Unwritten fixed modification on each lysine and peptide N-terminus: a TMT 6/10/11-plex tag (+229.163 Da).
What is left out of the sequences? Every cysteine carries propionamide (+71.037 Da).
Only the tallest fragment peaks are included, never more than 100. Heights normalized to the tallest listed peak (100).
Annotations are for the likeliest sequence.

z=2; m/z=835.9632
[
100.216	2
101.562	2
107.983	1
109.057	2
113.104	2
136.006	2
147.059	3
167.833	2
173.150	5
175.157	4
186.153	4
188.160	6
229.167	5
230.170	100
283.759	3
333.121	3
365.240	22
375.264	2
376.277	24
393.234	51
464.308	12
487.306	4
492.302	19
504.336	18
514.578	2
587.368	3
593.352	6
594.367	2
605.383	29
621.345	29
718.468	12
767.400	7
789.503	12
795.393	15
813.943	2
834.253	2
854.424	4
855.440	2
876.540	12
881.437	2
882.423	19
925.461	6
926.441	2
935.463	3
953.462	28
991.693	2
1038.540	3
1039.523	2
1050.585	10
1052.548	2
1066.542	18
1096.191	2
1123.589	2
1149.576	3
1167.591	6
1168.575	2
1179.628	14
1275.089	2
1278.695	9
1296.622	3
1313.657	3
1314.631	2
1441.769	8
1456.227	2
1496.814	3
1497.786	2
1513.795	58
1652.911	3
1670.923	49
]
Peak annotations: 230.170 (whole tag); 393.234 (b1+); 1670.923 (parent+); 621.345 (b3+); 605.383 (y3+); 953.462 (b6+); 376.277 (y1+); 365.240 (a1+); 492.302 (b2+); 882.423 (b5+); 1066.542 (b7+); 504.336 (y2+); 795.393 (b4+); 1179.628 (y8+); 876.540 (y6+); 789.503 (y5+); 718.468 (y4+); 464.308 (a2+); 1050.585 (y7+); 1278.695 (y9+); 767.400 (a4+); 593.352 (a3+); 1167.591 (b8+); 925.461 (a6+); 854.424 (a5+); 487.306 (y2-NH3+); 1149.576 (b8-H2O+); 333.121 (internal-CSA); 587.368 (y3-H2O+)
Peptide call: YVECSALTQK 99%
Chemical formula: C68[13C]8H125N15[15N]2O22S; Calculated monoisotopic mass: 1669.9115 Da; Precursor error: +0.2 ppm; Share of listed intensity explained: 77%; Bond coverage: 9 of 9; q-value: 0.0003; Measured neutral mass: 1669.912 Da

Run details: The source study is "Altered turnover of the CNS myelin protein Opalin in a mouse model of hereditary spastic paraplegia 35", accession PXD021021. Taxonomy: Mus musculus. The sample: material: brain myelin; mixed conditions: wild type and FA2H knockout at 6, 13 and 17 months. Cleavage enzyme: trypsin. Spectra were acquired on LTQ Orbitrap Velos. Fragments with a clear isotope pattern were recalculated as singly charged ions.